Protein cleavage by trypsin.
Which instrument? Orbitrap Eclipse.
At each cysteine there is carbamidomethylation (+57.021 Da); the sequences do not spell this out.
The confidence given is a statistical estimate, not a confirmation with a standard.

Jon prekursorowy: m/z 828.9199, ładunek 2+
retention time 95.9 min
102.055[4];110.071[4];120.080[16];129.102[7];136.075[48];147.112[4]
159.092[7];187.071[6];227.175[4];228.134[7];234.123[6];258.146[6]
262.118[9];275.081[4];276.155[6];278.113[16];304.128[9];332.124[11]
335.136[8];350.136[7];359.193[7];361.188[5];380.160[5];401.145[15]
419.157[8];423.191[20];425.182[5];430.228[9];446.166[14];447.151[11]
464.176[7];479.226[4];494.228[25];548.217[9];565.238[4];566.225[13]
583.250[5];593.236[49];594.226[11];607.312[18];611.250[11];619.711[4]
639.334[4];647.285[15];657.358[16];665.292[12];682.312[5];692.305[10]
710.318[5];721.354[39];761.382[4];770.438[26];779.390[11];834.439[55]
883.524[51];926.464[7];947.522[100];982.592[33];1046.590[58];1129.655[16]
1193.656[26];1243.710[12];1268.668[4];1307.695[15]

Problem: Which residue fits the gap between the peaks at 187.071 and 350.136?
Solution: The spacing comes out at 163.065. That corresponds to tyrosine (Y), residue mass 163.063.

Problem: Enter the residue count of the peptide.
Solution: Number of residues: 14.

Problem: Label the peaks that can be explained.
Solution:
147.112,y1
276.155,y2
423.191,y3
494.228,y4
607.312,y5
721.354,y6
834.439,y7
947.522,y8
1046.590,y9
1193.656,y10
1307.695,y11
187.071,b2
350.136,b3
464.176,b4
611.250,b5
710.318,b6
129.102,y1-H2O
258.146,y2-H2O
359.193,y3-CH4SO
430.228,y4-CH4SO
657.358,y6-CH4SO
770.438,y7-CH4SO
883.524,y8-CH4SO
982.592,y9-CH4SO
1129.655,y10-CH4SO
1243.710,y11-CH4SO
332.124,b3-H2O
446.166,b4-H2O
447.151,b4-NH3
593.236,b5-H2O
594.226,b5-NH3
692.305,b6-H2O
102.055,a1
583.250,a5
227.175,int. LL
228.134,int. LN
234.123,int. NF-CO
262.118,int. NF
278.113,int. YN
335.136,int. GYN
361.188,int. NFV
425.182,int. YNF
120.080,Imm-F
136.075,Imm-Y

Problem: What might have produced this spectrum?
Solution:
- EGYNFVLLNLAM(+15.99)EK [confident]

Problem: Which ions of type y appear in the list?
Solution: y1, y2, y3, y4, y5, y6, y7, y8, y9, y10 and y11.